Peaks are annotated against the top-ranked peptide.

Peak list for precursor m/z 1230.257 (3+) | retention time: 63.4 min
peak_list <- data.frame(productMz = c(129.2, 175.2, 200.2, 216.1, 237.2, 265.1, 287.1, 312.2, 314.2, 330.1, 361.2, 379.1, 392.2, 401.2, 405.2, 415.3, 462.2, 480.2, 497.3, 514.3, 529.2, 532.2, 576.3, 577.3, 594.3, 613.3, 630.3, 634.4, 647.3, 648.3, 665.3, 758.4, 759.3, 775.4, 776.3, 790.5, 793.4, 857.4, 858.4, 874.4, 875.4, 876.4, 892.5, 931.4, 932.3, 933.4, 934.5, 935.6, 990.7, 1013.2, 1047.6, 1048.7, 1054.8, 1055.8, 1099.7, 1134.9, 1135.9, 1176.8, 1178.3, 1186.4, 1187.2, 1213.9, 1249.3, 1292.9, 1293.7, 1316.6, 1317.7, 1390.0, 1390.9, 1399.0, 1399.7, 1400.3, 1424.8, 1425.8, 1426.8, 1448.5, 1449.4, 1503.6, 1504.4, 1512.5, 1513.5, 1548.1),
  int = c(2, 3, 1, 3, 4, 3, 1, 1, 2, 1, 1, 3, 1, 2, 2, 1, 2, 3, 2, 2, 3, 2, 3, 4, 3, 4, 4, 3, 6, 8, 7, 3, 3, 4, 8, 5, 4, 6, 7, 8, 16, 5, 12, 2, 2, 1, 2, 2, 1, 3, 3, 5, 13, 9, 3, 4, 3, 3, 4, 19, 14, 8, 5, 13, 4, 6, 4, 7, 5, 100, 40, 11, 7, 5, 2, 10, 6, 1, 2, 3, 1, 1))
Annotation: y1 175.2, y6 634.4, y8 790.5, y11 1047.6, y21 2+ 1048.7, y25 2+ 1213.9, y26 2+ 1249.3, y27 2+ 1292.9, y29 2+ 1399.0, y30 2+ 1448.5, y31 2+ 1512.5, b2 265.1, b3 379.1, b4 480.2, b5 594.3, b6 665.3, b7 793.4, b8 892.5, b28 2+ 1399.7, y5-H2O 529.2, b5-H2O 576.3, b5-NH3 577.3, b6-H2O 647.3, b6-NH3 648.3, b7-H2O 775.4, b7-NH3 776.3, b8-H2O 874.4, a2 237.2, b8-NH3 or y18 2+ 875.4
Candidate: TYNTNAQVPDSAGTATAYLCGVKANEGTVGVSAATER picked at isotope +1
How sure: 0.65
Runners-up: TYNTNAQVPDSAGTATAYLCGVKAN(+0.98)EGTVGVSAATER, 0.20
Precursor neutral mass: 3687.749 Da (M+1 peak)

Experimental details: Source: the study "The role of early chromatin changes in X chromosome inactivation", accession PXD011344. Organism of origin: Mus musculus. The sample: strain: TX1072 female embryonic stem cell line or derived clone; material: embryonic stem cell nuclear extract; extract: anti-FLAG immunoprecipitation, on-bead digest. Proteins were proteolysed with trypsin. Peptides were fragmented with HCD and the spectra were recorded on Orbitrap Fusion. Fragment m/z values are accurate only to about 0.5.